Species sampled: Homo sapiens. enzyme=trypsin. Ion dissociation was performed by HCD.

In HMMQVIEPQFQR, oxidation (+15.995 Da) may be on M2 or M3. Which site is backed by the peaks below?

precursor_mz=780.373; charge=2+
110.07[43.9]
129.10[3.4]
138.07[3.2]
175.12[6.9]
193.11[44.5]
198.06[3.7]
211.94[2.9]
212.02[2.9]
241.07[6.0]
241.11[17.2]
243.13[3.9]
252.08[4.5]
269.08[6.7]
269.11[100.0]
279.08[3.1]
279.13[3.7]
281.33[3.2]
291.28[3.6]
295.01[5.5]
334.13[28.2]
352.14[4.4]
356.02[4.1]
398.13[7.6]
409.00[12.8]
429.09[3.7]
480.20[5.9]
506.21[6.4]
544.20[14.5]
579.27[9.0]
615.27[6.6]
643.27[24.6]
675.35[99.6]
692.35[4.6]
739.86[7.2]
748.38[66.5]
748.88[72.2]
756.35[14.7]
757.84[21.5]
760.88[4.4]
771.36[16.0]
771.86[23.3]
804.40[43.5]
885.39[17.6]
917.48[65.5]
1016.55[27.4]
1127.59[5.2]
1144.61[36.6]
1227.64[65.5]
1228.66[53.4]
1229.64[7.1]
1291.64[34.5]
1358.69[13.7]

When tested against b2 at 269.11 and y10 at 1291.64, the placement at M3 holds and the placement at M2 does not. The residue carrying it is M3: HMM(+15.99)QVIEPQFQR.

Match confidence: 99%
What each peak is:
ion	m/z
y1	175.12
y5	675.35
y6	804.40
y7	917.48
y8	1016.55
y9	1144.61
y10	1291.64
b2	269.11
b4	544.20
b5	643.27
b6	756.35
b7	885.39
y9-NH3	1127.59
y10-CH4SO	1227.64
y11-CH4SO	1358.69
b3-CH4SO	352.14
b3-H2O	398.13
b4-CH4SO	480.20
b5-CH4SO	579.27
b6-CH4SO	692.35
a2	241.11
a5	615.27
parent-CH4SO²⁺	748.38
parent-H2O²⁺	771.36
parent-NH3²⁺	771.86
internal IE	243.13
internal MM(+15.99)	279.08
imm H	110.07
parent-CH4SO²⁺ 13C	748.88